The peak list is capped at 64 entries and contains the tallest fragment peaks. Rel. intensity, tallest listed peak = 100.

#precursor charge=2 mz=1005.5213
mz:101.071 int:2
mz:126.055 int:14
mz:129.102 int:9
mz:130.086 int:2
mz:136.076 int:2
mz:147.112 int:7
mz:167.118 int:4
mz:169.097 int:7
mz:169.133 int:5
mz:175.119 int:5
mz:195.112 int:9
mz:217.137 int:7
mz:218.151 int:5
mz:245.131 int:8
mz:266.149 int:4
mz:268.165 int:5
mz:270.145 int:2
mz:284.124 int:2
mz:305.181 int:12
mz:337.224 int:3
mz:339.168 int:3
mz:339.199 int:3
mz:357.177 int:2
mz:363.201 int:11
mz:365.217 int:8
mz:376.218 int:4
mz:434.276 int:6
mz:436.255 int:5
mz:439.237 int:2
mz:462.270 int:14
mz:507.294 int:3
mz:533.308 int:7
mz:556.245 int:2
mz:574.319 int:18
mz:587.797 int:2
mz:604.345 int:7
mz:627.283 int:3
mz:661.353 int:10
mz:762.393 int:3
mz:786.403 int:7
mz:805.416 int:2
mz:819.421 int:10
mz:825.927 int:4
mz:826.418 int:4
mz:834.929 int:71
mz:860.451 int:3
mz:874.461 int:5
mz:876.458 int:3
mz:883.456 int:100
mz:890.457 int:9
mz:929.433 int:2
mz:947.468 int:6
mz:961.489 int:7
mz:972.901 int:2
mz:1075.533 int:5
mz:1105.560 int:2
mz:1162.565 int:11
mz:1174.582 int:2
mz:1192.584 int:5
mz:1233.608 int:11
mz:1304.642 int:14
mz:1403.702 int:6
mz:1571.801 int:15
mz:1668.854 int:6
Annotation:
- y1, 147.11
- y2, 218.15
- y3, 305.18
- y4, 376.22
- y6, 574.32
- y7, 661.35
- y8, 762.39
- y9, 819.42
- y10, 890.46
- y11, 961.49
- y12, 1075.53
- y13, 1162.57
- y14, 1233.61
- y15, 1304.64
- y16, 1403.70
- y18, 1571.80
- y18^2, 786.40
- y19, 1668.85
- y19^2, 834.93
- y20^2, 883.46
- b2, 245.13
- b4, 439.24
- y1-H2O, 129.10
- y1-NH3, 130.09
- y19-H2O^2, 825.93
- y19-NH3^2, 826.42
- b13-NH3, 1174.58
- a2, 217.14
- int(PP-CO), 167.12
- int(PA), 169.10
- int(PP), 195.11
- int(PPA), 266.15
- int(PAV), 268.17
- int(PTA), 270.15
- int(SPTA), 357.18
- int(PPPA), 363.20
- int(PPAV), 365.22
- int(PPAVA), 436.26
- int(PPPAV), 462.27
- int(PPAVAA), 507.29
- int(PPPAVA), 533.31
Plausible peptides:
1) LMPPPAVAASNAAGTSPTASAK | 99%
Modifications: none
Error: +1.4 ppm
Cleavages seen: 18 of 21
Protein match: PNUTSDm protein (PNUTS, Q70HU3)
Residues: 429-450
Organism: Drosophila melanogaster
Measured neutral mass: 2009.028 Da
Order not fixed by the main ion series: L1-M2, P5-A6, P17-T18

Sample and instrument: Taxon: Drosophila melanogaster. Proteins were proteolysed with trypsin. MS2 spectra: HCD, acquired on Q Exactive.